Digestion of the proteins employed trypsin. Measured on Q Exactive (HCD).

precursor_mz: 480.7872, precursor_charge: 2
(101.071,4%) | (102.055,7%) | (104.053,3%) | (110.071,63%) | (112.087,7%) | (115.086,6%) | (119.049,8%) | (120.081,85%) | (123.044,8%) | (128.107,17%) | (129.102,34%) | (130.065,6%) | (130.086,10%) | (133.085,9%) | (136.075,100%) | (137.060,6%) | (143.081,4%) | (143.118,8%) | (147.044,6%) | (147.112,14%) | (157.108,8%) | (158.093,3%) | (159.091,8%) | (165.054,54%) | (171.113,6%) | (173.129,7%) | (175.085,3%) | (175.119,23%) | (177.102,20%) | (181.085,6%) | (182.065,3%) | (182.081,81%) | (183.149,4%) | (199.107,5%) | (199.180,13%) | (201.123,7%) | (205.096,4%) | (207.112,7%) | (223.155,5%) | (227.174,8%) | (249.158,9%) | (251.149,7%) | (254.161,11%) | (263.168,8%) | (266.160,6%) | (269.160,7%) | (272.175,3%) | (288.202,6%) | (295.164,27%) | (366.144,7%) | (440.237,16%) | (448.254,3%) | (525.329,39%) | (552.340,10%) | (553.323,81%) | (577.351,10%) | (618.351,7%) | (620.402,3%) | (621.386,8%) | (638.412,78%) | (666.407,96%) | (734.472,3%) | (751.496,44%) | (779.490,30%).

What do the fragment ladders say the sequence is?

The precursor ion at m/z 480.7872 carries charge 2+, so its neutral mass is 959.560 Da.

The b ladder begins at 1.007 (a proton) and is read from the N-terminus:
b2 254.161: +253.154 = possibly P + R (order not shown)
b3 440.237: +186.076 = W
b4 553.323: +113.086 = L/I
b5 666.407: +113.084 = L/I
b6 779.490: +113.083 = L/I
From the end of the b ladder to the whole peptide (MH+, less water): 163.07 = Y

These singly charged ions give only part of the sequence: [253.154 Da]WLLLY. Mass does not tell L from I, so L stands for either.

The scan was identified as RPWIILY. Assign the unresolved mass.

RP accounts for the 253.154 gap (calc. 253.154).
Whole peptide: calculated 959.559 Da, measured 959.560.

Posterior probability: 95%
Peaks accounted for: 136.075 imm Y, 666.407 b5, 553.323 b4, 182.081 y1, 638.412 a5, 751.496 a6, 525.329 a4, 779.490 b6, 295.164 y2, 440.237 b3, 254.161 b2, 159.091 imm W, 112.087 imm R-17